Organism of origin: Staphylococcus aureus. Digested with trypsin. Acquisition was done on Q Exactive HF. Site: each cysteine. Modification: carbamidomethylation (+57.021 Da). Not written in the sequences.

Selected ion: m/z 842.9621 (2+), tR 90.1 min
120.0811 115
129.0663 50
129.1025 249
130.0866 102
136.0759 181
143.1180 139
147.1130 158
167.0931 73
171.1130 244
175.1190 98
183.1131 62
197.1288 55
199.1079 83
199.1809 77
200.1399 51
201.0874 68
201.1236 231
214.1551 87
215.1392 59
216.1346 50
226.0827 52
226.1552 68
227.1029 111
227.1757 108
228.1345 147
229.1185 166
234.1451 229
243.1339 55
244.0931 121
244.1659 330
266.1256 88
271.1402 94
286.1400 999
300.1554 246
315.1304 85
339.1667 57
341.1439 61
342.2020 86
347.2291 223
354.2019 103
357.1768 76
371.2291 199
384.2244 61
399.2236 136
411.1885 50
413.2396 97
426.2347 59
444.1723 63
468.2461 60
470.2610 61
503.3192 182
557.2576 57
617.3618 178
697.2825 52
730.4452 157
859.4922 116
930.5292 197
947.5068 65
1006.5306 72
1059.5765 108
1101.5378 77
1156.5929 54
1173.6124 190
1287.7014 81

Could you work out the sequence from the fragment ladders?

The precursor at m/z 842.9621, charge 2+, has a neutral mass of 1683.910 Da.

y series | from C-terminus | start H2O + H+ (19.018):
y1 147.1130: +128.0952 = K
y2 234.1451: +87.0321 = S
y3 347.2291: +113.0840 = L/I
y ion 503.3192: +156.0901 = tentatively R, or G + V, order unknown
y ion 617.3618: +114.0426 = N
y ion 730.4452: +113.0834 = L/I
y ion 859.4922: +129.0470 = E
y ion 930.5292: +71.0370 = A
y ion 1059.5765: +129.0473 = E
y ion 1173.6124: +114.0359 = N
The gap from the last y ion to the whole peptide (MH+) is 511.30, which corresponds to an open gap

Here is the b series, read from the N-terminus and starting from a proton (1.007):
b2 171.1130: +170.1057 = tentatively A + V, or G + L/I, order unknown
b3 286.1400: +115.0270 = D
b4 399.2236: +113.0836 = L/I

Between the cleavages of b 399.2236 and y 1173.6124, by the precursor mass: 113.09 = L/I

From these steps alone: {170.1057}DLLNEAELN{156.0901}LSK. Read L as L or I.

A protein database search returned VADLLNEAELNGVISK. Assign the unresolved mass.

170.1057 Da is VA, whose residues add up to 170.106.
156.0901 Da is GV, whose residues add up to 156.090.
The whole peptide comes to 1683.904 Da, against 1683.910 measured.

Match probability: 99%
Fragment assignments: 129.1025 y1-H2O | 130.0866 y1-NH3 | 143.1180 a2 | 147.1130 y1 | 171.1130 b2 | 183.1131 internal IS-H2O | 199.1809 internal LL-CO | 200.1399 internal LN-CO | 201.0874 internal EA | 201.1236 internal IS | 215.1392 internal EL-CO | 216.1346 y2-H2O | 226.0827 internal NE-H2O | 227.1757 internal LL | 228.1345 internal LN | 229.1185 internal DL | 234.1451 y2 | 243.1339 internal EL | 244.0931 internal NE | 271.1402 internal NGV | 286.1400 b3 | 300.1554 internal ADL | 315.1304 internal NEA | 339.1667 internal LNE-H2O | 342.2020 internal DLL | 347.2291 y3 | 357.1768 internal LNE | 371.2291 a4 | 384.2244 internal LNGV | 399.2236 b4 | 413.2396 internal ADLL | 444.1723 internal NEAE | 470.2610 internal LLNE | 503.3192 y5 | 617.3618 y6 | 730.4452 y7 | 859.4922 y8 | 930.5292 y9 | 1059.5765 y10 | 1156.5929 y11-NH3 | 1173.6124 y11